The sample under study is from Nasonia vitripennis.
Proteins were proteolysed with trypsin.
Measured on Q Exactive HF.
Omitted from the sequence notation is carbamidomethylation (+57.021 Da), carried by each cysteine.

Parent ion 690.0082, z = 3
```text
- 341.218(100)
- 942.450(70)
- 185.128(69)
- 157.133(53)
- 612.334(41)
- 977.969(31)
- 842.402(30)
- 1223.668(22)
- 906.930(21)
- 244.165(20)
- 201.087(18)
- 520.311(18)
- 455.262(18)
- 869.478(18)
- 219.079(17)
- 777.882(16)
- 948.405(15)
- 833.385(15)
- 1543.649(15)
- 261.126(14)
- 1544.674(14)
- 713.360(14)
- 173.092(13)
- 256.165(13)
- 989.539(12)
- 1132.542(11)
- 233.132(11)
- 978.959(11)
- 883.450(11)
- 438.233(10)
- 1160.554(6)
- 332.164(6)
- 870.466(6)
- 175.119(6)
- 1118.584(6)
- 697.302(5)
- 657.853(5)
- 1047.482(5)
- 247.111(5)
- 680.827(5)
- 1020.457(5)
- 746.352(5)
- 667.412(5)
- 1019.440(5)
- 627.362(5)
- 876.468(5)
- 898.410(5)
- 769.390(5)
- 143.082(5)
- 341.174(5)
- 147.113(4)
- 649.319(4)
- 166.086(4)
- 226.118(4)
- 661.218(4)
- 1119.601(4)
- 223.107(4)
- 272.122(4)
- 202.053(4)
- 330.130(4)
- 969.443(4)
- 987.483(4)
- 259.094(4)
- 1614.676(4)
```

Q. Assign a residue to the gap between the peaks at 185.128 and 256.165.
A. The match is alanine (A): gap 71.037, residue mass 71.037.

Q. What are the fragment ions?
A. internal AA = 143.08, y1 = 147.11, a2 = 157.13, internal AE-CO = 173.09, b2 = 185.13, internal AE = 201.09, y2 = 244.17, b3 = 256.17, internal EE = 259.09, internal AAE = 272.12, internal AEE = 330.13, y3 = 341.22, y4-NH3 = 438.23, y4 = 455.26, y11^2 = 612.33, y6 = 667.41, y13^2 = 713.36, y14^2 = 777.88, y15^2 = 842.40, y8 = 869.48, y16-NH3^2 = 898.41, y16^2 = 906.93, y17^2 = 942.45, y18-NH3^2 = 969.44, y18^2 = 977.97, y11 = 1223.67

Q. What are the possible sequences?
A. LAAEEESDPEKSDVINPPK [firm]

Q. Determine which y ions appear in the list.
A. y1, y2, y3, y4, y6, y8, y11, y13, y14, y15, y16, y17 and y18.